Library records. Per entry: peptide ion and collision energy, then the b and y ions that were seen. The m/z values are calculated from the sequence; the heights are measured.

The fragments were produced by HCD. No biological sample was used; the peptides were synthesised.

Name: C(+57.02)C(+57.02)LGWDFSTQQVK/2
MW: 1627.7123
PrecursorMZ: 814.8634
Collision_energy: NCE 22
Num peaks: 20
147.113 17 y1
246.181 13 y2
321.069 71 b2
374.240 13 y3
434.153 63 b3
491.174 31 b4
502.298 6 y4
603.346 9 y5
677.253 28 b5
690.378 33 y6
734.848 6 y12^2+
837.446 41 y7
939.349 10 b7
952.473 94 y8
1026.381 3 b8
1138.553 38 y9
1195.574 100 y10
1308.658 53 y11
1383.546 4 b11
1482.614 7 b12

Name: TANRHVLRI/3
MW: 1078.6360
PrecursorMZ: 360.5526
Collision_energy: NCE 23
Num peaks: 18
132.102 1 y1
173.092 9 b2
222.122 1 b4^2+
250.681 4 y4^2+
288.203 6 y2
290.651 18 b5^2+
319.211 4 y5^2+
340.185 8 b6^2+
396.727 1 b7^2+
397.261 4 y6^2+
401.287 31 y3
443.236 3 b4
454.283 100 y7^2+
474.778 1 b8^2+
489.801 97 y8^2+
500.355 24 y4
580.295 14 b5
637.414 3 y5

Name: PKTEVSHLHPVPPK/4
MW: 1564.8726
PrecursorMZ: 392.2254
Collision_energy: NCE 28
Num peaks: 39
147.113 8 y1
171.113 2 y3^2+
226.155 11 b2
244.166 23 y2
269.173 27 y5^2+
278.160 2 b5^2+
308.852 2 y8^3+
321.676 1 b6^2+
327.203 1 b3
337.703 2 y6^2+
337.863 2 y9^3+
341.218 100 y3
343.854 7 b9^3+
370.885 2 y10^3+
376.205 4 b10^3+
390.206 4 b7^2+
409.228 11 b11^3+
440.287 2 y4
441.579 2 b12^3+
446.748 2 b8^2+
447.582 4 y12^3+
456.245 3 b4
462.774 5 y8^2+
490.281 9 y13^3+
506.290 12 y9^2+
515.277 40 b9^2+
537.340 6 y5
555.314 2 b5
555.825 7 y10^2+
563.804 6 b10^2+
613.338 14 b11^2+
620.346 1 y11^2+
642.346 1 b6
670.870 2 y12^2+
674.398 1 y6
779.405 2 b7
787.482 1 y7
892.489 8 b8
1029.548 1 b9

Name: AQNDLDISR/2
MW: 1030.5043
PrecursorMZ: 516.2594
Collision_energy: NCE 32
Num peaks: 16
175.119 5 y1
200.103 39 b2
262.151 11 y2
302.177 1 y5^2+
314.146 3 b3
375.235 20 y3
416.712 1 y7^2+
429.173 3 b4
480.741 2 y8^2+
490.262 24 y4
542.257 1 b5
603.346 26 y5
657.284 1 b6
718.373 20 y6
832.416 100 y7
960.474 1 y8

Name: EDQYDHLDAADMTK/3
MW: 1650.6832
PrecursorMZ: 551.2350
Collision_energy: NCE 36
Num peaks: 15
147.113 76 y1
245.077 6 b2
248.160 100 y2
373.135 14 b3
379.201 64 y3
494.228 44 y4
501.240 54 y9^2+
558.753 23 y10^2+
565.265 41 y5
636.302 45 y6
640.285 30 y11^2+
751.329 84 y7
864.413 62 y8
901.369 12 b7
1001.472 10 y9